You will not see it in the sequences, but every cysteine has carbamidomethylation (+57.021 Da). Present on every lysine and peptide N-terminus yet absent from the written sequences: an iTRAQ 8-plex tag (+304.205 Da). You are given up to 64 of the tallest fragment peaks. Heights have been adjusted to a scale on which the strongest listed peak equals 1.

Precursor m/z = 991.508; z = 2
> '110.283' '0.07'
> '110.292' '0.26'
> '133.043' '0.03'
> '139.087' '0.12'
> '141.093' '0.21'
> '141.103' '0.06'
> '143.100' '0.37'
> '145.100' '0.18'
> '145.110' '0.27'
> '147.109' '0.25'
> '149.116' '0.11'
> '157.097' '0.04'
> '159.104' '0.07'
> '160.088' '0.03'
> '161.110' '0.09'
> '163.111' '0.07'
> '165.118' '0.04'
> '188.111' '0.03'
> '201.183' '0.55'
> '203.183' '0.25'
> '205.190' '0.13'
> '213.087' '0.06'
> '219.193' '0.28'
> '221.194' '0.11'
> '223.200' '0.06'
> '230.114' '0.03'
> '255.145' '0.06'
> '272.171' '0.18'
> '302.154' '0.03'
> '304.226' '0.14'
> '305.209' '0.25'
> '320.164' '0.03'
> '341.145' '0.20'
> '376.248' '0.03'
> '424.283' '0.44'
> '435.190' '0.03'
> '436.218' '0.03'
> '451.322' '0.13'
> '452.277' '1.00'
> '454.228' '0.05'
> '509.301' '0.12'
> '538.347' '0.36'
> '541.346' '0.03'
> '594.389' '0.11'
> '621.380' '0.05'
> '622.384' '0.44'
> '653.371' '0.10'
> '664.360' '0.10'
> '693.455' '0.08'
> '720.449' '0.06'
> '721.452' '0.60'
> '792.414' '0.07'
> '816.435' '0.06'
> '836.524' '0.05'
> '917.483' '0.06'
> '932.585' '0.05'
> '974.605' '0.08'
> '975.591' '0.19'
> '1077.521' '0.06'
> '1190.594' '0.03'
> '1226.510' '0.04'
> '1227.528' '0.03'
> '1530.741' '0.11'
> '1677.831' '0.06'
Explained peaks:
451.322	y1 +K
538.347	y2 +S
653.371	y3 +D
816.435	y4 +Y
917.483	y5 +T
1077.521	y6 +C
1190.594	y7 +L
1530.741	y10 +PDQ
452.277	b1 +F
664.360	b3 +PD
792.414	b4 +Q
424.283	a1
341.145	int PDQ
454.228	int PDQL
133.043	imm(C(cam))
305.209	intact tag
ID: FPDQLCTYDSK
Probability: 99%
Other possibilities: none found
PTMs: only the fixed ones; Explained intensity: 33%; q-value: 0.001; Protein match: Flavoprotein (MAE_61610, B0JKC9); Organism: Microcystis aeruginosa; Observed mass: 1981.001 Da; Order not fixed by the main ion series: P2-D3

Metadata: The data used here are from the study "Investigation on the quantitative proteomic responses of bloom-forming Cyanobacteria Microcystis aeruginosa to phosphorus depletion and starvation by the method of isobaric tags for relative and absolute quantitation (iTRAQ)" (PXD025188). Source species: Microcystis aeruginosa. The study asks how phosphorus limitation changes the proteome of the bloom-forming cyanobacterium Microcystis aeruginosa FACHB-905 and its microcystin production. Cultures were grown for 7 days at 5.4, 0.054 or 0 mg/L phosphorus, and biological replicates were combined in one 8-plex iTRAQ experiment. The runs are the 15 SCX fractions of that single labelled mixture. The digestion used trypsin. The mass spectrometer used was Q Exactive HF, with HCD as the fragmentation method.